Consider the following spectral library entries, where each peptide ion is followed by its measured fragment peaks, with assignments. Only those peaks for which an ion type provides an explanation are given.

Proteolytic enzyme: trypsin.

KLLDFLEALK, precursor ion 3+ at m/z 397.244
102.055/7 <E immonium>
120.081/100 <F immonium>
129.102/25 <y1-H2O+>
130.086/19 <y1-NH3+>
147.113/29 <y1+>
173.092/4 <internal EA-CO>
183.076/2 <internal EA-H2O>
201.087/9 <internal EA>
214.191/3 <a2+>
215.139/6 <internal LE-CO>
229.118/2 <internal LD>
233.164/3 <internal FL-CO>
242.186/10 <b2+>
243.134/10 <internal LE>
260.196/21 <y2+>
261.159/3 <internal FL>
296.160/3 <internal LEA-H2O>
314.170/21 <internal LEA>
331.233/22 <y3+>
442.265/21 <y4-H2O+>
442.301/7 <a4+>
460.277/34 <y4+>
470.297/32 <b4+>
573.360/27 <y5+>
589.369/12 <a5+>
617.365/23 <b5+>
720.429/3 <y6+>
Conf.: 99%